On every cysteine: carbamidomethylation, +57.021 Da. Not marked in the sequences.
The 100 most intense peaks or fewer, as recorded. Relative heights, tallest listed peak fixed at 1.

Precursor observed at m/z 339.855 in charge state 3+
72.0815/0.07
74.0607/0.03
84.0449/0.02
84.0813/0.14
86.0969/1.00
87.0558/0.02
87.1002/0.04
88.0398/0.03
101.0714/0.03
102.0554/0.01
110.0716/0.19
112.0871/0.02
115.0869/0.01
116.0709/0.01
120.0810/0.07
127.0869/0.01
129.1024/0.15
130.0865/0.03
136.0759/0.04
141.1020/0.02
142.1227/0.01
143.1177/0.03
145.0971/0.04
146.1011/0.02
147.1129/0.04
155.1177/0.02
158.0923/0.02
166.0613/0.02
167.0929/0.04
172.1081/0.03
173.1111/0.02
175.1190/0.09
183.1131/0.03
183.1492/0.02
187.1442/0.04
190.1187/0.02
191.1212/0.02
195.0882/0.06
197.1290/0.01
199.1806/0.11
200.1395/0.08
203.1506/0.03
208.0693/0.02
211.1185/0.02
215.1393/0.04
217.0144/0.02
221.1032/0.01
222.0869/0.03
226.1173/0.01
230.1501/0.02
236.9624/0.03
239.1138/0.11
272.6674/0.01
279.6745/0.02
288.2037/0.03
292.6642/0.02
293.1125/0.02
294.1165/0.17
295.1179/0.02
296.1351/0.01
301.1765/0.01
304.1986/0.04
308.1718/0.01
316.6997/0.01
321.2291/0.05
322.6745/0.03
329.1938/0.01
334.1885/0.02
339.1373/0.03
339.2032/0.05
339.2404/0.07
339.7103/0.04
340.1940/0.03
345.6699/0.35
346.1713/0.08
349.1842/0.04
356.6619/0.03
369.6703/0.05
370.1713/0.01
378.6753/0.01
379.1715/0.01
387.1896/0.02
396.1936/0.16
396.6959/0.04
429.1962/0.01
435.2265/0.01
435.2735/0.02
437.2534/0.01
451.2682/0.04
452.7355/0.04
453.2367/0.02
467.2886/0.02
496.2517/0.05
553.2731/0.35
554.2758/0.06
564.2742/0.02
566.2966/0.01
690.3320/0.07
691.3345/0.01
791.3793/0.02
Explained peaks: 175.1190 is y(1) | 349.1842 is y(3) | 496.2517 is y(4) | 553.2731 is y(5) | 690.3320 is y(6) | 345.6699 is y(6)²⁺ | 791.3793 is y(7) | 396.1936 is y(7)²⁺ | 452.7355 is y(8)²⁺ | 158.0923 is y(1)-NH3 | 387.1896 is y(7)-H2O²⁺ | 199.1806 is a(2) | 167.0929 is internal-HG-CO | 187.1442 is internal-IT-CO | 195.0882 is internal-HG | 197.1290 is internal-IT-H2O | 211.1185 is internal-TH-CO | 215.1393 is internal-IT | 221.1032 is internal-TH-H2O | 239.1138 is internal-TH | 296.1351 is internal-THG | 74.0607 is immonium T | 86.0969 is immonium L/I | 110.0716 is immonium H | 112.0871 is immonium R-NH3 | 120.0810 is immonium F | 87.1002 is immonium L/I+i | 346.1713 is y(6)²⁺+i | 396.6959 is y(7)²⁺+i | 453.2367 is y(8)²⁺+i | 554.2758 is y(5)+i | 691.3345 is y(6)+i
First choice: LITHGFSSR [99%]
Chemical formula: C45H72N14O13
Theoretical neutral mass: 1016.5403 Da
Bond coverage: 7 of 8
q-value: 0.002
Source protein: U3 small nucleolar ribonucleoprotein protein IMP4 (IMP4, Q96G21)
Residues: 186-194
Organism: Homo sapiens
Observed mass: 1016.543 Da

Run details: Organism(s): Homo sapiens. Sample conditions: material: cells; extract: anti-Flag immunoprecipitation. Digestion was done with trypsin. The instrument in this experiment was Q Exactive HF; ions were fragmented by HCD.